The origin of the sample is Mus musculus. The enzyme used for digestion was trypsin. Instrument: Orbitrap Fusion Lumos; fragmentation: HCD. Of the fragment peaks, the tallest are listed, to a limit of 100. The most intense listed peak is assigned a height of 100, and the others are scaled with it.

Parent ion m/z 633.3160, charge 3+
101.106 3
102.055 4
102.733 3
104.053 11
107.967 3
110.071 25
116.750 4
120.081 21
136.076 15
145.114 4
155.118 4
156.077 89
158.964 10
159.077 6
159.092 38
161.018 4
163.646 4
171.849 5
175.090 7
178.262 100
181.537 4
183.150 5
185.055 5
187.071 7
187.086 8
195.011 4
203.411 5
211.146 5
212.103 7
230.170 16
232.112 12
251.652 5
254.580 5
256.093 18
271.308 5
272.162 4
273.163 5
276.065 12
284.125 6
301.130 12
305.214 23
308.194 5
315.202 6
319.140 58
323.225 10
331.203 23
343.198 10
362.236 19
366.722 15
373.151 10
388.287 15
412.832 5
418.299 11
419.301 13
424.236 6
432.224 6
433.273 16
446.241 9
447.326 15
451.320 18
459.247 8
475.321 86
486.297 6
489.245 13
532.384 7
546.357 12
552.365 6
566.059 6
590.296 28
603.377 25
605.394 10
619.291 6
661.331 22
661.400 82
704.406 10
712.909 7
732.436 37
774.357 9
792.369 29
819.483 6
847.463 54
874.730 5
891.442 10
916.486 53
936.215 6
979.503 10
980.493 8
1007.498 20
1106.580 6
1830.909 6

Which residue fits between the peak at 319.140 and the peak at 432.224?
A gap of 113.084 fits leucine or isoleucine (L/I), residue mass 113.084.

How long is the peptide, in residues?
Length: 14 residues.

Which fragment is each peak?
y1	156.077
y2	319.140
y3	432.224
y4	489.245
y5	590.296
y6	661.331
y7	792.369
y8	891.442
b1	362.236
b2	475.321
b3	661.400
b4	732.436
b5	847.463
b6	1007.498
y2-H2O	301.130
y7-H2O	774.357
a2	447.326
a6	979.503
int. TG	159.077
int. AD	187.071
int. TGL	272.162
int. DC[Carbamidomethyl]	276.065
int. ATGL	343.198
int. WAD	373.151
Imm-M	104.053
Imm-H	110.071
Imm-Y	136.076
Imm-W	159.092
tag ion	305.214

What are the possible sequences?
[TMTpro]-GLWADC[Carbamidomethyl]VMATGLYH
Probability: 99%

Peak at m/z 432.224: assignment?
Assignment for m/z 432.224: y3, i.e. the last 3 residues (LYH), charge 1+.

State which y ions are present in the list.
y1, y2, y3, y4, y5, y6, y7 and y8.

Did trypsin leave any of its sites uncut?
No missed cleavages.